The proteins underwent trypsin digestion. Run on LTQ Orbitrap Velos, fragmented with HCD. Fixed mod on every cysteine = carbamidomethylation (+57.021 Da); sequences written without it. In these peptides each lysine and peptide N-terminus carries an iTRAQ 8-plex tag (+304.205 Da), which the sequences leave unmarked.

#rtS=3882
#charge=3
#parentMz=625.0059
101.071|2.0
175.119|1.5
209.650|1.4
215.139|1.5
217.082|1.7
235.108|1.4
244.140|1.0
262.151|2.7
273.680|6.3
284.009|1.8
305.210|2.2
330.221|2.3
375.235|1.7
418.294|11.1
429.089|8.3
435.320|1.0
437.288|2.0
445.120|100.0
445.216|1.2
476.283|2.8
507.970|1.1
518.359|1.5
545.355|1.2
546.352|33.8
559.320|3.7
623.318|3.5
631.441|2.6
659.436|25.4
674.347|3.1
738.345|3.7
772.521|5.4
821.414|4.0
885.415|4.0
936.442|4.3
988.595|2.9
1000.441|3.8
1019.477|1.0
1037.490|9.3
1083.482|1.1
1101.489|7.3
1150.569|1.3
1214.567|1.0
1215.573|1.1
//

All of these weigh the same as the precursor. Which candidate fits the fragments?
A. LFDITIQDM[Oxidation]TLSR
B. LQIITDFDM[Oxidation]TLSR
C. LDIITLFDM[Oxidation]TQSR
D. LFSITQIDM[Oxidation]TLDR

LQIITDFDM[Oxidation]TLSR (B). A count of matched b and y ions gives 7 for A, 15 for B, 3 for C and 2 for D.

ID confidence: 0.99
Fragment assignments: {"546.352": "b2", "659.436": "b3", "418.294": "b1", "1037.490": "y9-CH4SO", "1101.489": "y9", "772.521": "b4", "936.442": "y8-CH4SO", "821.414": "y7-CH4SO", "885.415": "y7", "1000.441": "y8", "738.345": "y6", "559.320": "y5-CH4SO", "623.318": "y5", "674.347": "y6-CH4SO", "988.595": "b6", "476.283": "y4", "262.151": "y2", "631.441": "a3", "305.210": "tag ion", "101.071": "imm(Q)", "217.082": "TD internal", "375.235": "y3", "518.359": "a2", "175.119": "y1", "215.139": "IT internal", "1150.569": "y10-CH4SO", "1083.482": "y9-H2O", "1215.573": "y10 isotope", "244.140": "y2-H2O", "1214.567": "y10"}